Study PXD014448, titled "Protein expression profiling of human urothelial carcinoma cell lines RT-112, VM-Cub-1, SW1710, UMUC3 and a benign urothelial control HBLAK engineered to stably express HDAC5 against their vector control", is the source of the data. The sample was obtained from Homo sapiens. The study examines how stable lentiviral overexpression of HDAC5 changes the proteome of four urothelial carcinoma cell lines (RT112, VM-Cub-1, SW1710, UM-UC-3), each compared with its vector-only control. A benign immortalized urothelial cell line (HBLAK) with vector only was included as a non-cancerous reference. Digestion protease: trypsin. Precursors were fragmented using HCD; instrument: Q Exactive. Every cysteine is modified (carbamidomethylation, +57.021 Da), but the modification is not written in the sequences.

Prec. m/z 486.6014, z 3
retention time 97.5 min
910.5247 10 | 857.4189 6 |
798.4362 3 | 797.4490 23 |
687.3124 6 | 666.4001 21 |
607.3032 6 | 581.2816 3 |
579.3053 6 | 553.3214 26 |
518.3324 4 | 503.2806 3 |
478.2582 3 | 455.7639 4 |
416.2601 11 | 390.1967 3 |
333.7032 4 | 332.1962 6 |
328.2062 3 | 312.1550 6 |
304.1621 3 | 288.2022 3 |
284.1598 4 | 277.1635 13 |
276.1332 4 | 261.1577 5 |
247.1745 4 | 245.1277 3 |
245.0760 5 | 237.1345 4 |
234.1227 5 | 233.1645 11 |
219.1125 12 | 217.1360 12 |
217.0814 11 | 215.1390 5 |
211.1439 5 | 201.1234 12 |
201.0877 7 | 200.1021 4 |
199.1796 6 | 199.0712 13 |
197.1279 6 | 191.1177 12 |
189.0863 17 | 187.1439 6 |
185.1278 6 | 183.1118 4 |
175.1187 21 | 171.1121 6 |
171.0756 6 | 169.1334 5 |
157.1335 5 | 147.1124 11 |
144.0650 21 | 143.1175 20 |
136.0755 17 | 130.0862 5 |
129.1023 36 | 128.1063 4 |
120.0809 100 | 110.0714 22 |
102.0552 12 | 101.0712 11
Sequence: DTLAFLMIHLQR
ID confidence: 0.99
Elemental formula: C66H108N18O17S | Calculated mass: 1456.7861 Da | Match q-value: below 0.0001 | Protein's organism: Homo sapiens | Precursor neutral mass: 1456.782 Da
Peak annotations:
175.1187  y1
416.2601  y3
553.3214  y4
277.1635  y4^2
666.4001  y5
333.7032  y5^2
797.4490  y6
910.5247  y7
455.7639  y7^2
217.0814  b2
199.0712  b2-H2O
312.1550  b3-H2O
189.0863  a2
157.1335  int(LA-CO)
185.1278  int(LA)
187.1439  int(TL-CO)
191.1177  int(AF-CO)
197.1279  int(TL-H2O)
215.1390  int(TL)
219.1125  int(AF)
233.1645  int(FL-CO)
261.1577  int(FL)
332.1962  int(LAF)
101.0712  Q immonium
110.0714  H immonium
120.0809  F immonium